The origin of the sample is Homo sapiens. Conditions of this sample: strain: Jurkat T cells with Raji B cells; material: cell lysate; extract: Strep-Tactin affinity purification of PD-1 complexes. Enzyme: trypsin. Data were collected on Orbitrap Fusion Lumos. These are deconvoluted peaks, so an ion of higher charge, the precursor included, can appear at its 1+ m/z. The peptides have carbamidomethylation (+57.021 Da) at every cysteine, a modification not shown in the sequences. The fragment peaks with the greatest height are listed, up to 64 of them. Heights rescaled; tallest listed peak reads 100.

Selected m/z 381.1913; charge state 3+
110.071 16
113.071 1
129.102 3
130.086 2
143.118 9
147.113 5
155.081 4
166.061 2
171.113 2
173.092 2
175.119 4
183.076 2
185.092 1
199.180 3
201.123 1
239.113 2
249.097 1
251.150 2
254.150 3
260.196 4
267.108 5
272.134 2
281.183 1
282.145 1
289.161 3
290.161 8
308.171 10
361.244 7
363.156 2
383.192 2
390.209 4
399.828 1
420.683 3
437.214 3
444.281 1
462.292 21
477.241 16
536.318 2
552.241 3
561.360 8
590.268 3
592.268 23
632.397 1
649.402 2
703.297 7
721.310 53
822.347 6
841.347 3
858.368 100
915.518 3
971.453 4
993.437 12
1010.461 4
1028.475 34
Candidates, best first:
* LGIHEDSTNR (confident, 99%)
Mods: none; Chemical formula: C46H76N16O18; Calculated monoisotopic mass: 1140.5523 Da; Bond coverage: 9 of 9; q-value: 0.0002; Protein match: Heat shock protein HSP 90-beta (HSP90AB1, P08238); Location: 439-448; Taxon: Homo sapiens; Measured neutral mass: 1140.552 Da; Order not fixed by the main ion series: none
Labelled peaks:
Imm-H	110.07
a2	143.12
b2	171.11
y1	175.12
int HE-CO	239.11
int HE-H2O	249.10
int IH	251.15
int HE	267.11
y2-NH3	272.13
y2	289.16
int GIH	308.17
y3	390.21
y7-H2O^2+	420.68
int GIHE	437.21
y4	477.24
y5	592.27
y6-H2O	703.30
y6	721.31
y7-NH3	841.35
y7	858.37
y8	971.45
y9-H2O	1010.46
y9	1028.48